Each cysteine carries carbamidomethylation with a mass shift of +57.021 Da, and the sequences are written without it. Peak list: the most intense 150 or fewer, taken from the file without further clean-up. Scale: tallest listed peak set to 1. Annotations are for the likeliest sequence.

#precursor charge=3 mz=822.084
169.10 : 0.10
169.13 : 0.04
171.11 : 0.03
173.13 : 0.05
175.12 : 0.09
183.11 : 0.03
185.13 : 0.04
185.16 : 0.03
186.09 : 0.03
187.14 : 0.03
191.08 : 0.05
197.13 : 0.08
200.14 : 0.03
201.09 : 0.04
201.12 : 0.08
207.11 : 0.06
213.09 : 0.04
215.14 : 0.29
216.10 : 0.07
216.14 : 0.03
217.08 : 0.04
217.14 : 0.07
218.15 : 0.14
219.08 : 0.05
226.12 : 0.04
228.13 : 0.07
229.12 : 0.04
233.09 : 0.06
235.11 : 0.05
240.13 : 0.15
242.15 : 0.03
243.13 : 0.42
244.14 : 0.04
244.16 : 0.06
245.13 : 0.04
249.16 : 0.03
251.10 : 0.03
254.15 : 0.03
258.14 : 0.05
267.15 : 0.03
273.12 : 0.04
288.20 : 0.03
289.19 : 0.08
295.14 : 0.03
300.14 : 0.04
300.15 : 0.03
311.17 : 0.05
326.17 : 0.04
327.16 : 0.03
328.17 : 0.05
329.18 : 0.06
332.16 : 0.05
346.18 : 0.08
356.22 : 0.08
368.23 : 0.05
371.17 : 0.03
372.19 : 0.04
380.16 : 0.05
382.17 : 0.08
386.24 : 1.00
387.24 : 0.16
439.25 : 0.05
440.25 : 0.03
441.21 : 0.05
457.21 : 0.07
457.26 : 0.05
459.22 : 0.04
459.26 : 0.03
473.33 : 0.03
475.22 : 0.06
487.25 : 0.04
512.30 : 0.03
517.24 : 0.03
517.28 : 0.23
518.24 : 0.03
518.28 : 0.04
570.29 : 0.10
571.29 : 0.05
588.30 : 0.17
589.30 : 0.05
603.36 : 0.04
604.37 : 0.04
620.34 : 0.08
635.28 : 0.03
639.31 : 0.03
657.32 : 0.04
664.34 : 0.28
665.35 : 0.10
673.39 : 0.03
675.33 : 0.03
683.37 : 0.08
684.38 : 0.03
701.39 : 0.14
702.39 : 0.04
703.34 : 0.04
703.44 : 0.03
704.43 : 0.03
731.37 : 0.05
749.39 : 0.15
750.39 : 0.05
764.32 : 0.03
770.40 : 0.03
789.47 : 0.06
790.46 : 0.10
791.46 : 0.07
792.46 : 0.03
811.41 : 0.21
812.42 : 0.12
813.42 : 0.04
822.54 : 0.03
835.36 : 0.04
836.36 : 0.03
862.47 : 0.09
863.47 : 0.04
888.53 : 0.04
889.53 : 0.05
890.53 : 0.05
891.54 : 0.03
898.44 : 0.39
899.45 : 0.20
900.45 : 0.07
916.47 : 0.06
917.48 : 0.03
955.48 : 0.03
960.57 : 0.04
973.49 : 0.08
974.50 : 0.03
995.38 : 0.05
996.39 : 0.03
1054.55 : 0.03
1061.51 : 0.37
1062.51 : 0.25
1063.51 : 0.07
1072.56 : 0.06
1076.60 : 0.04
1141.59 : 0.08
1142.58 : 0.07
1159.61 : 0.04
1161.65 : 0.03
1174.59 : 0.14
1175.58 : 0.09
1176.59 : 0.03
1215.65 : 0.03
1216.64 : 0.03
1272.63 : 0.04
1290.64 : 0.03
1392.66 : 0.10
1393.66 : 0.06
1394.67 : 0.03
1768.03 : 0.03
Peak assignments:
218.15 y2 +AK
289.19 y3 +A
386.24 y4 +P
517.28 y5 +M
664.34 y6 +F
811.41 y7 +F
898.44 y8 +S
1061.51 y9 +Y
1174.59 y10 +L
1392.66 y12 +SM
243.13 b2 +LE
356.22 b3 +I
457.26 b4 +T
588.30 b5 +M
701.39 b6 +L
916.47 b8 +SQ
973.49 b9 +G
1072.56 b10 +V
1290.64 b12 +SM
200.14 y2-H2O
201.12 y2-NH3
368.23 y4-H2O
439.25 b4-H2O
570.29 b5-H2O
683.37 b6-H2O
770.40 b7-H2O
955.48 b9-H2O
1054.55 b10-H2O
1141.59 b11-H2O
1272.63 b12-H2O
215.14 a2
673.39 a6
169.10 internal PA
186.09 internal QG
191.08 internal SM-CO
207.11 internal SF-CO
216.10 internal SQ
217.14 internal ML-CO
219.08 internal SM
233.09 internal TM
235.11 internal SF
240.13 internal PAA
245.13 internal ML
251.10 internal YS
267.15 internal FF-CO
273.12 internal SQG
295.14 internal FF
300.14 internal MPA
311.17 internal LSQ-H2O
328.17 internal ITM-H2O
329.18 internal LSQ
332.16 internal MLS
346.18 internal ITM
371.17 internal MPAA
372.19 internal SQGV
382.17 internal SFF
459.26 internal ITML
475.22 internal EITM
216.14 a2 isotope
244.14 b2 isotope
387.24 y4 isotope
518.28 y5 isotope
571.29 b5-H2O isotope
589.30 b5 isotope
665.35 y6 isotope
684.38 b6-H2O isotope
702.39 b6 isotope
812.42 y7 isotope
813.42 y7 2nd isotope
899.45 y8 isotope
900.45 y8 2nd isotope
917.48 b8 isotope
974.50 b9 isotope
1062.51 y9 isotope
1063.51 y9 2nd isotope
1142.58 b11-H2O isotope
1175.58 y10 isotope
1176.59 y10 2nd isotope
1393.66 y12 isotope
1394.67 y12 2nd isotope
Peptide call: LEITMLSQGVSMLYSFFMPAAK
P(correct): 99%
Elemental formula: C113H178N24O31S3 | Theoretical neutral mass: 2463.2252 Da | Share of listed intensity explained: 73% | Cleavages seen: 17 of 21 | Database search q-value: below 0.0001 | Measured neutral mass: 2463.230 Da | Order taken from the database: L1-E2, S7-Q8, S11-M12, A21-K22

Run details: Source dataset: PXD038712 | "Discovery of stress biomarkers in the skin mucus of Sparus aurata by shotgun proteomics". The analysed material came from Sparus aurata. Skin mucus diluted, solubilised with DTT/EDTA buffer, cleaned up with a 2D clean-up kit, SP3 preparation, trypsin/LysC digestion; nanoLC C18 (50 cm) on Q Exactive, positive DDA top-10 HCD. Experimental condition: material: skin mucus; treatment: hypoxia. Cleavage enzyme: trypsin. The data come from Q Exactive.